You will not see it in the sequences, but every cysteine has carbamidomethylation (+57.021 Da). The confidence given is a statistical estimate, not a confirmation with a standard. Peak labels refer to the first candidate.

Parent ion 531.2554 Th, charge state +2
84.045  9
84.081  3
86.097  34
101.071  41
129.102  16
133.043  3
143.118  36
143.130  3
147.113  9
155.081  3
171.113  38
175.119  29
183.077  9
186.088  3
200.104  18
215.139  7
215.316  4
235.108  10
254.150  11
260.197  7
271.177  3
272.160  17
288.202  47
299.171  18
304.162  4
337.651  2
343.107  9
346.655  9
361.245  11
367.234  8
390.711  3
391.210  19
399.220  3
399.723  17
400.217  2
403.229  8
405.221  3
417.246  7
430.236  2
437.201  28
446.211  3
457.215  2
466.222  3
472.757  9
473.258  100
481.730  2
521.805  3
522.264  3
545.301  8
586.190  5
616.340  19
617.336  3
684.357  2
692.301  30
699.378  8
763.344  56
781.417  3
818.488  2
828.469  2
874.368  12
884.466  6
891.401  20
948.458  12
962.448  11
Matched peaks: 175.119: y1 +R | 288.202: y2 +L | 403.229: y3 +D | 692.301: y5 +CE | 346.655: y5^2 | 763.344: y6 +A | 891.401: y7 +Q | 446.211: y7^2 | 962.448: y8 +A | 481.730: y8^2 | 171.113: b2 +VA | 299.171: b3 +Q | 337.651: y5-H2O^2 | 874.368: y7-NH3 | 437.201: y7-H2O^2 | 143.118: a2 | 271.177: a3 | 200.104: int. AQ | 84.045: imm. E-H2O | 86.097: imm. L/I | 101.071: imm. Q | 133.043: imm. C(cam)
Likeliest peptide: VAQACEDLR
How sure: 0.99
Next best: none
Formula: C42H72N14O16S
Theoretical neutral mass: 1060.4971 Da
Source protein: Fructose-bisphosphate aldolase (fbaA, Q0RBA8)
Protein positions: 328-336
Species: Frankia alni
Precursor neutral mass: 1060.496 Da

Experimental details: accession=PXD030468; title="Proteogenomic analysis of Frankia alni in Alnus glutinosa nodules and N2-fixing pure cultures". Taxonomy: Frankia alni. Recorded for this sample: strain: ACN14a. Digestion: trypsin. The spectra were recorded on Q Exactive HF.